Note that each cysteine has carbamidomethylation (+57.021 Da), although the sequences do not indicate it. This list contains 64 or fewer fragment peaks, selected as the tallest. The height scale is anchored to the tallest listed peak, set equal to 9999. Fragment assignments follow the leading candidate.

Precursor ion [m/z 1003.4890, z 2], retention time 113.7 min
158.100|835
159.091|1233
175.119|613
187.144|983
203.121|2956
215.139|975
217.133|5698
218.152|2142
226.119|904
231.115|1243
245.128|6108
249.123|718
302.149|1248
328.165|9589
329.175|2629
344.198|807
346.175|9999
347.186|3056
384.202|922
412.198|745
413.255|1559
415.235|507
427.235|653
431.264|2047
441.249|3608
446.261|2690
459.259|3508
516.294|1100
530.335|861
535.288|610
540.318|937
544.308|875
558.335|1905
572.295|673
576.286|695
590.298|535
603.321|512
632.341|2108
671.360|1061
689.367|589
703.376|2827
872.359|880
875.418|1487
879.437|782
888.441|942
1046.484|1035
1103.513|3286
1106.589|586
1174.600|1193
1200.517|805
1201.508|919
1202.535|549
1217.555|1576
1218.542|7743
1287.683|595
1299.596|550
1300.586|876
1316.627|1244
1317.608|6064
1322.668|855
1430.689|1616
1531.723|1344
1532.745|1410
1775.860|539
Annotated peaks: 218.152 (y2), 347.186 (y3), 446.261 (y4), 632.341 (y5), 703.376 (y6), 875.418 (y8), 1046.484 (y10), 1103.513 (y11), 1218.542 (y12), 1317.608 (y13), 1430.689 (y14), 1531.723 (y15), 1775.860 (y17), 888.441 (y17(2+)), 231.115 (b2), 328.165 (b3), 576.286 (b5), 689.367 (b6), 1200.517 (y12-H2O), 1201.508 (y12-NH3), 1299.596 (y13-H2O), 1300.586 (y13-NH3), 879.437 (y17-H2O(2+)), 671.360 (b6-H2O), 203.121 (a2), 187.144 (internal-TI-CO), 215.139 (internal-TI), 217.133 (internal-PF-CO), 245.128 (internal-PF), 249.123 (internal-FT), 344.198 (internal-VPF), 346.175 (internal-PFT), 459.259 (internal-PFTI), 159.091 (immonium W)
Best hit: MVPFTIVN[Deamidated]GGNGDAWVEAK - 0.98
Monoisotopic mass: 2004.9615 Da
Precursor mass error: +1.0 ppm
Cleavages seen: 14 of 18
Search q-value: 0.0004
Source protein: Chaperone protein DnaK (dnaK, Q5LWJ6)
Location: 87-105
Stretches of unproven order: M1-V2, G10-N11, G12-D13, A18-K19

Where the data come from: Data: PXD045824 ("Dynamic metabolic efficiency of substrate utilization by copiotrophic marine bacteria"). The study's record names Alteromonas macleodii and Ruegeria pomeroyi DSS-3. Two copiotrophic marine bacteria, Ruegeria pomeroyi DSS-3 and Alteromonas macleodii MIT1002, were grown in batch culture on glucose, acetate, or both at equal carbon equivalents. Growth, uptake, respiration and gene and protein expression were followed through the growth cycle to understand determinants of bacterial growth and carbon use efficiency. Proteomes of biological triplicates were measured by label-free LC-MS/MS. Sample conditions: strain: DSS-3; material: cells; medium: acetate. The sample was digested using trypsin. MS instrument: Orbitrap Fusion.